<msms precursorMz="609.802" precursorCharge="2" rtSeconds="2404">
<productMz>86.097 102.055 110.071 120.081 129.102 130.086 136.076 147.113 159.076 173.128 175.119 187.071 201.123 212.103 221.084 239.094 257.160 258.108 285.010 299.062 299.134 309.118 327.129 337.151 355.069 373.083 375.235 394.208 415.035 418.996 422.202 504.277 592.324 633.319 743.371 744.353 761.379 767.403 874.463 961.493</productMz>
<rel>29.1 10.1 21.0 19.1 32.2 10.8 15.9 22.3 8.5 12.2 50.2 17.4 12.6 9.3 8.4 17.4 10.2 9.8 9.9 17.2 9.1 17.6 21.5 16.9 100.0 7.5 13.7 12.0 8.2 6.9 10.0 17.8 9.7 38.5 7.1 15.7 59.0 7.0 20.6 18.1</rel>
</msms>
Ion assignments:
immonium L/I: 86.097
a1: 102.055
a2: 159.076
internal-SL-CO: 173.128
y1: 175.119
b2: 187.071
internal-SL: 201.123
b3: 258.108
b4-H2O: 327.129
y3: 375.235
y4: 504.277
y5: 633.319
y6-H2O: 743.371
y6-NH3: 744.353
y6: 761.379
y7: 874.463
y8: 961.493
Putative peptide: EGASLQEESLR, 99%
Modifications: none | Intensity explained: 48% | Bond coverage: 8 of 10 | Measured neutral mass: 1217.589 Da

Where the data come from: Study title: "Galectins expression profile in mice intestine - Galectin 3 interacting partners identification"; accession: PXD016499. This sample is of Mus musculus origin. Jejunum enterocyte lysates (Triton X-100/NP40); lactose-agarose pull-down with on-bead trypsin/LysC digestion, or Gal3-His Ni-NTA pull-down, SDS-PAGE band, in-gel digestion, StageTip desalting; nanoLC-MS/MS on Q Exactive HF-X or Orbitrap Fusion. The sample: strain: C57BL/6; material: jejunum enterocytes. The protein sample was treated with trypsin for digestion. Spectra were acquired by HCD fragmentation.